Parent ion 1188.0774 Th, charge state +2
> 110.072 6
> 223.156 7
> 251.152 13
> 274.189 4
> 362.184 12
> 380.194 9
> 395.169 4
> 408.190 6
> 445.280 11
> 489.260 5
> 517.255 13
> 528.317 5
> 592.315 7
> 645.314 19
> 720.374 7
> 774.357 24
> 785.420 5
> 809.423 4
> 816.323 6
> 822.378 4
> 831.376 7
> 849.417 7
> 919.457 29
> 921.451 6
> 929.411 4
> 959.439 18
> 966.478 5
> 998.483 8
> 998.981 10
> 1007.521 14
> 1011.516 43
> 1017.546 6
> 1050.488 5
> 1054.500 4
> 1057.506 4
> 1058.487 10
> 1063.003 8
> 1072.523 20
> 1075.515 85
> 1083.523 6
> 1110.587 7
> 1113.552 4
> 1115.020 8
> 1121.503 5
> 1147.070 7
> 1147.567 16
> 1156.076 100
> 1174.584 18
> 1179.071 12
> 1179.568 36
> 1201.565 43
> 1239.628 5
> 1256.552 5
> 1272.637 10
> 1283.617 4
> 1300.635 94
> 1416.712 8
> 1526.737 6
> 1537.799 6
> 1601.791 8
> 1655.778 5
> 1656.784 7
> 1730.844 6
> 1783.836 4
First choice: HLEHQEGQLEVPEEQM(ox)GQLK
Confidence in the match: 0.99
Mods: oxidation on M16 | Elemental formula: C100H159N29O36S | Calculated monoisotopic mass: 2374.1223 Da | Protein match: Involucrin (IVL, P07476) | Protein's organism: Homo sapiens | Precursor neutral mass: 2374.140 Da | Order not shown by the fragments: H1-L2, P12-E13, G17-Q18
Peak identities: p-CH4SO 2+ 1156.08, b11 1300.64, y9 1075.52, y9-CH4SO 1011.52, b10 1201.57, p-NH3 2+ 1179.57, b6 774.36, b9 1072.52, b5 645.31, y10 1174.58, b8 959.44, b4 517.26, b2 251.15, p-H2O 2+ 1179.07, b3-H2O 362.18, y4 445.28, y17 2+ isotope 998.98, a11 1272.64, b18 2+ 1058.49, b3 380.19, b19 2+ 1115.02, y12 1416.71, y14 1601.79, y17 2+ 998.48, y18 2+ 1063.00, y5 592.32, y7 849.42, y6 720.37, y10-CH4SO 1110.59, b7 831.38, b14 isotope 1656.78, a2 223.16, b13 1526.74, imm. H 110.07, y15 1730.84, y14-CH4SO 1537.80, y5-CH4SO 528.32, y17-CH4SO 2+ 966.48, b14 1655.78, y11-CH4SO 1239.63, y7-CH4SO 785.42, a4 489.26, b11-NH3 1283.62, y9-H2O 1057.51, int. EHQ 395.17, b15 1783.84

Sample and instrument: The sample originates from Homo sapiens. The sample: material: saliva; clinical group: healthy. Protease: trypsin. These are HCD spectra.